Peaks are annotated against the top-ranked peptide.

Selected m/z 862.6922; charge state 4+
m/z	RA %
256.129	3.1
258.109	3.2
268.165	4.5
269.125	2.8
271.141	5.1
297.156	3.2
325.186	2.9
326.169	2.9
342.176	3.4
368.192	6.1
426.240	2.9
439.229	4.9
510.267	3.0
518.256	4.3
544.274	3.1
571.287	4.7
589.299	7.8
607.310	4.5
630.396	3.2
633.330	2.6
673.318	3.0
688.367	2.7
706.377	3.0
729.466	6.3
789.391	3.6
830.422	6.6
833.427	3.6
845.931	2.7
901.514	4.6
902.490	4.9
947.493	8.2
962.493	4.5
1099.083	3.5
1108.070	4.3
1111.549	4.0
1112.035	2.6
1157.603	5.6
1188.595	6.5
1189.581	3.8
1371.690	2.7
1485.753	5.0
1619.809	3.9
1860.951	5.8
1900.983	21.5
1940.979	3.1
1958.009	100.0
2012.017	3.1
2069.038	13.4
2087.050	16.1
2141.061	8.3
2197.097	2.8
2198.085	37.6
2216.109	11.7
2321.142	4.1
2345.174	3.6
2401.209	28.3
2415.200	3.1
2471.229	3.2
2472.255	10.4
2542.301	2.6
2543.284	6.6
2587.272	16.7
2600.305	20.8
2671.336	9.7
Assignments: y6 (630.396), y7 +V (729.466), y9 +GD (901.514), y14^2 (789.391), y15^2 +L (845.931), y17 +GL (1860.951), y18 +P (1958.009), y19 +E (2087.050), y20^2 +Q (1108.070), y21^2 +V (1157.603), y22 +S (2401.209), y23 +A (2472.255), y24 +A (2543.284), y25 +G (2600.305), y26 +A (2671.336), y27^2 +A (1371.690), b6 (607.310), b7 +V (706.377), y18-NH3 (1940.979), y19-H2O (2069.038), y20-H2O (2197.097), y20-NH3 (2198.085), b5-H2O (518.256), b6-H2O (589.299), b7-H2O (688.367), b26-NH3 (2587.272), internal-QE (258.109), internal-PGL (268.165), internal-AAGA (271.141)
Candidate: AVYTTAVAAGAASVQEPGLLHDETH[+57.0215]GDVATAVIR
Confidence: 0.30
Competing matches: AVYTTAVAAGAASVQEPGLLH[+57.0215]DETHGDVATAVIR (prob. 0.30); AVYTTAVAAGAASVQEPGLLHDE[+57.0215]THGDVATAVIR (prob. 0.05); AVYTTAVAAGAASVQEPGLLHD[+57.0215]ETHGDVATAVIR (prob. 0.05)
The peaks do not settle the modification site.
Precursor neutral mass: 3446.740 Da

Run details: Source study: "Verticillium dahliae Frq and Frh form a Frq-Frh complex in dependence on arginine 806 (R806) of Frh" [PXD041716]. The origin of the sample is Verticillium dahliae JR2. Sample conditions: strain: JR2; material: mycelium; medium: simulated xylem medium; time: 2 days; extract: GFP pull-down eluate. Proteins were subjected to digestion with trypsin. MS instrument: Q Exactive HF. The peak lists were processed by MaxQuant, which moves fragments of known charge to their 1+ m/z.